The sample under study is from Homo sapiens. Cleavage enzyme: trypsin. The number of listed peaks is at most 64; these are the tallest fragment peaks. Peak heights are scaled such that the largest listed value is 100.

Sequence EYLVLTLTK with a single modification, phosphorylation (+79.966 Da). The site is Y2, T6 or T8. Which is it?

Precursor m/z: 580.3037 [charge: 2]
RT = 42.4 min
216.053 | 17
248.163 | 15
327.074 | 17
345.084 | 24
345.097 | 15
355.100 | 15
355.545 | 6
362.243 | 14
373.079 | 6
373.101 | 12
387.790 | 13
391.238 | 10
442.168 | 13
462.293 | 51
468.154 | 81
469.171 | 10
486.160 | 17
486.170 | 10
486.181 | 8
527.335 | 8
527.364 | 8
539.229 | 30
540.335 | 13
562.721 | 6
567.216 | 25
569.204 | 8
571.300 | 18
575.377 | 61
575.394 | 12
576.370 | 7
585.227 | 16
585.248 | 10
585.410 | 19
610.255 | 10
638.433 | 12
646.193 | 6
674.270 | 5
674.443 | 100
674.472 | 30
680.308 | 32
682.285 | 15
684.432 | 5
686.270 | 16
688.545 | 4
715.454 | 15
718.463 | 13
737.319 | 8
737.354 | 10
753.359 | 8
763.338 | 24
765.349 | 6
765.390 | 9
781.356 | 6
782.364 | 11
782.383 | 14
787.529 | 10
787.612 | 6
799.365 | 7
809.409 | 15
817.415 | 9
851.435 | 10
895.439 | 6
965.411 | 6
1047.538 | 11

EY(+79.97)LVLTLTK, with Y2 as the site. The assignment to Y2 agrees with y(4) at 462.293, y(5) at 575.377 and y(6) at 674.443, while the assignment to T6 does not. Putting the modification on Y2 matches y(4) at 462.293, y(5) at 575.377 and y(6) at 674.443; putting it on T8 does not.

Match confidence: 0.99
Annotation: 248.163 [y(2)], 345.084 [a(2)], 373.079 [b(2)], 462.293 [y(4)], 468.154 [b(3)-H2O], 486.160 [b(3)], 567.216 [b(4)-H2O], 571.300 [prec-H2O^2], 575.377 [y(5)], 585.227 [b(4)], 674.443 [y(6)], 680.308 [b(5)-H2O], 781.356 [b(6)-H2O], 787.529 [y(7)], 799.365 [b(6)]